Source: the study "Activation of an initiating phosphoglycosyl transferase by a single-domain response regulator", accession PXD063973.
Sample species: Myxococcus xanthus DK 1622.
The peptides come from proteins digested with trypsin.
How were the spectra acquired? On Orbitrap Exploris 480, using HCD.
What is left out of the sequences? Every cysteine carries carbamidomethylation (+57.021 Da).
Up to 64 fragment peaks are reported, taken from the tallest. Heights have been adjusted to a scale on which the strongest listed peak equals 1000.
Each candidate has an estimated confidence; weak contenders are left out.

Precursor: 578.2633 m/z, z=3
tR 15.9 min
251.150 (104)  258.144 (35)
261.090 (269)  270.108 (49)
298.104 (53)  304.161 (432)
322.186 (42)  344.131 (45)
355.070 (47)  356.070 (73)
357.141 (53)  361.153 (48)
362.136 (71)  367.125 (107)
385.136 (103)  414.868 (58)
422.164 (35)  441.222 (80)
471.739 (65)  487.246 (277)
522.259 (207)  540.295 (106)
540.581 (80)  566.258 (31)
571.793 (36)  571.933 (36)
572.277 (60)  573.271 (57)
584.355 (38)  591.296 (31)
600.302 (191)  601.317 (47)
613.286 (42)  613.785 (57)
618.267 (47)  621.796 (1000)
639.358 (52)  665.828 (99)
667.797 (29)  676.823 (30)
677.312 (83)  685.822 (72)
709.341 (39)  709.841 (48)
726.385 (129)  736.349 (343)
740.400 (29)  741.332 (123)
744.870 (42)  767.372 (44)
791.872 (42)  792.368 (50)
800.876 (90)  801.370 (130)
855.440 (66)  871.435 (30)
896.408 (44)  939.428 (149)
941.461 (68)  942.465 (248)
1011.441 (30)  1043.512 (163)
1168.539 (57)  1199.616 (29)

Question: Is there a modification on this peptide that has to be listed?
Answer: No, none to report.

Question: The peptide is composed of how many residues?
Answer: 16 residues.

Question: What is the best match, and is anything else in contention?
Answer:
#1 EDASMGVTSESVVHER - 0.99

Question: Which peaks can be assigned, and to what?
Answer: GVT internal 258.144 | b3-H2O 298.104 | y2 304.161 | b4-H2O 385.136 | y3 441.222 | y8++ 471.739 | y9++ 522.259 | y4 540.295 | y10++ 571.793 | y11-H2O++ 591.296 | y11++ 600.302 | y5 639.358 | y12++ 665.828 | y13++ 709.341 | y13++ iso1 709.841 | y6 726.385 | y14-NH3++ 736.349 | y14++ 744.870 | y7 855.440 | y8 942.465 | y9 1043.512 | y11 1199.616